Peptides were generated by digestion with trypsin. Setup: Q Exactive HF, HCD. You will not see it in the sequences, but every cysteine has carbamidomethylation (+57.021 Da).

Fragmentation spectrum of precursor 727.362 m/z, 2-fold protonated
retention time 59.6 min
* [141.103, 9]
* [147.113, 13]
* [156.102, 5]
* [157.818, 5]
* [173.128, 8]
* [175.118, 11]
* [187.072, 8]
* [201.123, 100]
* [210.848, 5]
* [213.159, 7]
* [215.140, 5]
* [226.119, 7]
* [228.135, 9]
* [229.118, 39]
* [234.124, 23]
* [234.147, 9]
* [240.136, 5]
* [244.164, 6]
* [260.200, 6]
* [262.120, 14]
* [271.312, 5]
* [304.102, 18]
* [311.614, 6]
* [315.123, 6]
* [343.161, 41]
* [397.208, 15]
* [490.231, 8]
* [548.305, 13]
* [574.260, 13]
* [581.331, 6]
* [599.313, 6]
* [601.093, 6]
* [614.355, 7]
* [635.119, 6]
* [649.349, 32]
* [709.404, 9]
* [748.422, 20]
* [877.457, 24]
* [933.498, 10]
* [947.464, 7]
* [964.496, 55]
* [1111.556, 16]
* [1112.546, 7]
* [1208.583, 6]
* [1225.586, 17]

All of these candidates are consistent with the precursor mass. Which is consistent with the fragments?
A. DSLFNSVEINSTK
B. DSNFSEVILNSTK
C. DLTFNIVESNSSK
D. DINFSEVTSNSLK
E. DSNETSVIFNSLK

D = DINFSEVTSNSLK. The matched b and y ions number 2 for A, 1 for B, 4 for C, 12 for D and 2 for E.

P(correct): 0.99
Identified fragments: {"y1": 147.113, "a2": 201.123, "int. IN": 228.135, "b2": 229.118, "int. NF-CO": 234.124, "y2": 260.200, "int. NF": 262.120, "b3": 343.161, "b4": 490.231, "y5": 548.305, "y6": 649.349, "y7": 748.422, "y8": 877.457, "y9-NH3": 947.464, "y9": 964.496, "y10": 1111.556, "y11-NH3": 1208.583, "y11": 1225.586}